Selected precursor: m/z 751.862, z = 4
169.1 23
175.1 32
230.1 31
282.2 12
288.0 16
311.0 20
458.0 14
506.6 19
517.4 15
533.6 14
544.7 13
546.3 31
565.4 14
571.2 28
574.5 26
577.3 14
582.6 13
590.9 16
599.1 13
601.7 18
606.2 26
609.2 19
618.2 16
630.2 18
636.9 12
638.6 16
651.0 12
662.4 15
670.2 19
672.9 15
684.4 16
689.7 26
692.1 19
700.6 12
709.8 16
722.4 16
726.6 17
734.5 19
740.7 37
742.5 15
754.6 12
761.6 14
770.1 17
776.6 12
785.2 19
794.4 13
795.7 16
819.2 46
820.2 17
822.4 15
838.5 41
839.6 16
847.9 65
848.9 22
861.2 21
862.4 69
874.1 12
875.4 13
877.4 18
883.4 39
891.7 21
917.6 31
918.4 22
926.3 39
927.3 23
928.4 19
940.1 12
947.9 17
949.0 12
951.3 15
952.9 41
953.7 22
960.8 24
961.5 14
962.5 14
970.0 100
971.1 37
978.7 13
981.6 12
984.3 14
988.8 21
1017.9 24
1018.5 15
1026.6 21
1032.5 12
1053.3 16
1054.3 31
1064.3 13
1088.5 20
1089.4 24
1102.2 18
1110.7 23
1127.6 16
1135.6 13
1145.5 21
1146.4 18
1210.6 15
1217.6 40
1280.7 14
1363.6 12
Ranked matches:
1) YM[+15.9949]M[+15.9949]IVDPAISSAGPAGSYRPYDEGLRR - confident
PTMs: oxidation on M2 and oxidation on M3 | Calculated monoisotopic mass: 3003.4219 Da | Share of listed intensity explained: 30% | Bond coverage: 13 of 26 | Residues whose order the peaks leave open: Y1-M2, P7-A8, P14-D22, E23-R26
Peaks accounted for: 970.0: y18^2, 847.9: y15^2, 819.2: y14^2, 1217.6: y23^2, 883.4: y16^2, 926.3: y17^2, 740.7: y21^3, 175.1: y1, 546.3: y14^3, 917.6: y17-H2O^2, 571.2: b4, 1110.7: y21^2, 1026.6: y19^2, 311.0: b2, 670.2: b5, 785.2: b6, 630.2: y5, 458.0: b3, 1135.6: b10-H2O

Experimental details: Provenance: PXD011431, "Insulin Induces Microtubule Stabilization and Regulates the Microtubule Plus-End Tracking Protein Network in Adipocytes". Organisms in this study: Rattus norvegicus and Mus musculus. Fragment tolerance: 0.5 m/z.